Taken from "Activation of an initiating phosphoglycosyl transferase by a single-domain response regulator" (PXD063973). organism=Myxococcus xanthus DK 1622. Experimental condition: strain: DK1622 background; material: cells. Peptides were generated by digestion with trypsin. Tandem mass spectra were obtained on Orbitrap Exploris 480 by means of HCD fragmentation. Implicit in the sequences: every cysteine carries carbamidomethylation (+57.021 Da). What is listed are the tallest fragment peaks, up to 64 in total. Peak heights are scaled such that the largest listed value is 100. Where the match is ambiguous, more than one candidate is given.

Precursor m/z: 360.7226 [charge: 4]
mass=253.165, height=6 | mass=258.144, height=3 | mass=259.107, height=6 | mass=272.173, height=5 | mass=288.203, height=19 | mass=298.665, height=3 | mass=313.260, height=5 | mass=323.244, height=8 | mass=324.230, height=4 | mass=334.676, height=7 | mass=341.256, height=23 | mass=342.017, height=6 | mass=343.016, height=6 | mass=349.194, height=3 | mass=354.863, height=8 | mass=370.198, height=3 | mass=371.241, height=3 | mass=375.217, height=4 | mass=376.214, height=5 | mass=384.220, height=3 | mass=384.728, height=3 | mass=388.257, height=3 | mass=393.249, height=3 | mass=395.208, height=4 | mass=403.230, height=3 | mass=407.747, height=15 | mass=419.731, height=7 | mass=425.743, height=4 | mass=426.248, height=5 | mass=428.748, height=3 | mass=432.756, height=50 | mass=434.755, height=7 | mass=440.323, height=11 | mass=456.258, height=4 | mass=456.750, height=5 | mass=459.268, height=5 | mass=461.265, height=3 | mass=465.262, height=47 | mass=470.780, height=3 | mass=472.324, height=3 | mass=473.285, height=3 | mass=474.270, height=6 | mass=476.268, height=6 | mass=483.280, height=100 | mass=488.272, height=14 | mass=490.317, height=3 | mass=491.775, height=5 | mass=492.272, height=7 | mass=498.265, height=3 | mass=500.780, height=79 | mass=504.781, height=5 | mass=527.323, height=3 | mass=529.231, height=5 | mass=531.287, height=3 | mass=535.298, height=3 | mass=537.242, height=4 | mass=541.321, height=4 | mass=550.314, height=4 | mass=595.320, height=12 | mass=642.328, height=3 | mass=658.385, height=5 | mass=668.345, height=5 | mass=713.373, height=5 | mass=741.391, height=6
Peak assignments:
* 288.203 = y2 +IR
* 472.324 = y4 +IA
* 658.385 = y6 +GE
* 407.747 = y7++ +R
* 465.262 = y8++ +N[Deamidated]
* 500.780 = y9++ +A
* 550.314 = y10++ +V
* 341.256 = b3 +KVL
* 440.323 = b4 +V
* 541.321 = b10++
* 456.258 = y8-H2O++
* 456.750 = y8-NH3++
* 491.775 = y9-H2O++
* 492.272 = y9-NH3++
* 323.244 = b3-H2O
* 324.230 = b3-NH3
* 476.268 = b9-NH3++
* 313.260 = a3
Assignment: KVLVAN[Deamidated]RGEIAIR, 99%
Molecular formula: C63H114N20O18
Monoisotopic mass: 1438.8620 Da
Order not fixed by the main ion series: K1-L3, G8-E9, I12-R13